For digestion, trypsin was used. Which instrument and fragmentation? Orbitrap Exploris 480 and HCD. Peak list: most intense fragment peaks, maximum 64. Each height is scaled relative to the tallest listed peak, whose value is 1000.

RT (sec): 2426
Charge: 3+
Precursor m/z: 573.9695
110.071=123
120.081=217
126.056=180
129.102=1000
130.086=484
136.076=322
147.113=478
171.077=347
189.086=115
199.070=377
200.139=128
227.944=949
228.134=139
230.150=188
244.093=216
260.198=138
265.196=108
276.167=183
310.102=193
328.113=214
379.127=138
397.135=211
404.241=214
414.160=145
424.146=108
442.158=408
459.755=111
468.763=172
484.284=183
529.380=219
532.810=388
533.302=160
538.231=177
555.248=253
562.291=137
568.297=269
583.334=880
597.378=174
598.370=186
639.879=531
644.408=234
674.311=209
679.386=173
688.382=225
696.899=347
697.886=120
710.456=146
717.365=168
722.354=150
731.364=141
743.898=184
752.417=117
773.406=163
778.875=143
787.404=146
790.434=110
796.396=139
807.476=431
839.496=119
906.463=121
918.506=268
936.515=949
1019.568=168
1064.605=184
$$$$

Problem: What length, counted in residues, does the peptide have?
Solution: It contains 14 residues.

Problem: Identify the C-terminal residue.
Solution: Lysine, symbol K.

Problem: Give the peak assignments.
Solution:
y1	147.113
y2	260.198
y4	529.380
y4++	265.196
y5	644.408
y6	807.476
y6++	404.241
y7	936.515
y7++	468.763
y8	1064.605
y8++	532.810
y9++	583.334
y10++	639.879
y11++	696.899
b2	199.070
b3	328.113
b4	442.158
b5	555.248
b11++	674.311
b13++	787.404
y1-H2O	129.102
y1-NH3	130.086
y7-H2O	918.506
y7-H2O++	459.755
y11-NH3++	688.382
y12-H2O++	752.417
b3-H2O	310.102
b4-H2O	424.146
b13-NH3++	778.875
a2	171.077
a4	414.160
precursor-NH3+++	568.297
int. NL-CO	200.139
int. NL	228.134
int. TK	230.150
int. EN	244.093
Y immonium	136.076

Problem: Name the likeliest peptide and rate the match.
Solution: [Gln->pyro-Glu]-QSENLTKEYDRLLK 99%

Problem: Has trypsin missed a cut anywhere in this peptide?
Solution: missed=2; after K7 and R11.

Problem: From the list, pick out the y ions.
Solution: y1, y2, y4, y5, y6, y7, y8, y9, y10 and y11.

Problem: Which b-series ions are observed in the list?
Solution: b2, b3, b4, b5, b11 and b13.

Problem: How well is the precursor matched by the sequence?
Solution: Theoretical m/z = 573.9686, thus error = +1.6 ppm.